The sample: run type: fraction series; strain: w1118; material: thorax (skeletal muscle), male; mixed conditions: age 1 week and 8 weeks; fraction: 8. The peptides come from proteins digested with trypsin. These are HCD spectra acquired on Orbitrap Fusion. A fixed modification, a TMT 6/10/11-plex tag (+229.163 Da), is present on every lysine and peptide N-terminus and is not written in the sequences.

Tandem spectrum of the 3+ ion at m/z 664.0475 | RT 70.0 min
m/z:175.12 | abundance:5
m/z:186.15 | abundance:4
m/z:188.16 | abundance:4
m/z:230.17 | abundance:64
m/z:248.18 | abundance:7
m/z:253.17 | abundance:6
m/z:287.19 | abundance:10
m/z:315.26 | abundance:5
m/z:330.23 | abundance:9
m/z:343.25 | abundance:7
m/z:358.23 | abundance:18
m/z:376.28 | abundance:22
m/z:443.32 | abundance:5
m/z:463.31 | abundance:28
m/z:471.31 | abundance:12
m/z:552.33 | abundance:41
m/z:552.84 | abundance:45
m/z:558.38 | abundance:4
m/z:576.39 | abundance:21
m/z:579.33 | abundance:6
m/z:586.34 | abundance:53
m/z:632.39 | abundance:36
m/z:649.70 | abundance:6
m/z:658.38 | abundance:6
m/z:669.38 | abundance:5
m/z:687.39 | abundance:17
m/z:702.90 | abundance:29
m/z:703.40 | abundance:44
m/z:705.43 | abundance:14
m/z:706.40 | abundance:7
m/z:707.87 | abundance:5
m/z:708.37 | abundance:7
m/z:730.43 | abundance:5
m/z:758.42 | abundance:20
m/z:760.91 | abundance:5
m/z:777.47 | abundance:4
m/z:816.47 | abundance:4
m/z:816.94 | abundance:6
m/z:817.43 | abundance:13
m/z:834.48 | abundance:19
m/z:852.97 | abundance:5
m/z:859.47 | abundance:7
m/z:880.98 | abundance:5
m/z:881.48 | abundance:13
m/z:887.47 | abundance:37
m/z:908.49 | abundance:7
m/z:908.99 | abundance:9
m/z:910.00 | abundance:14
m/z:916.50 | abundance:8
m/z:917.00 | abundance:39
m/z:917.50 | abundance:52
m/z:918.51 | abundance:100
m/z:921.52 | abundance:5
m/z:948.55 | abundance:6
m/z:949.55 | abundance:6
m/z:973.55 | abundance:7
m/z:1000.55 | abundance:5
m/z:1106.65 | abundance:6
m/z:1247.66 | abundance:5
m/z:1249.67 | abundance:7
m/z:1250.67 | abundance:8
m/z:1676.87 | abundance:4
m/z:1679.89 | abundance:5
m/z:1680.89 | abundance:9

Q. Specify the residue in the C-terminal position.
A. K, that is, lysine.

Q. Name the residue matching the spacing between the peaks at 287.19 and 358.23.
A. With a residue mass of 71.04, alanine (A) matches the gap of 71.04.

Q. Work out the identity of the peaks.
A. [(376.28, "y1"), (463.31, "y2"), (576.39, "y3"), (705.43, "y4"), (834.48, "y5"), (552.33, "y7++"), (702.90, "y10++"), (287.19, "b1"), (358.23, "b2"), (471.31, "b3"), (586.34, "b4"), (687.39, "b5"), (758.42, "b6"), (887.47, "b7"), (1000.55, "b8"), (707.87, "b11++"), (558.38, "y3-H2O"), (816.47, "y5-H2O"), (973.55, "y6-NH3"), (669.38, "b5-H2O"), (330.23, "a2"), (443.32, "a3"), (730.43, "a6"), (859.47, "a7"), (658.38, "precursor-NH3+++"), (230.17, "intact tag"), (552.84, "y7++ isotope"), (703.40, "y10++ isotope"), (708.37, "b11++ isotope")]

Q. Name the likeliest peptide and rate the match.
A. GAIDTAELREELSK
Conf.: near certain

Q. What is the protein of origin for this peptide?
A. LD35289p (Dmel\CG8003, Q9VTB0), residues 391 to 404.

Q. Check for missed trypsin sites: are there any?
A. Missed after R9; count 1.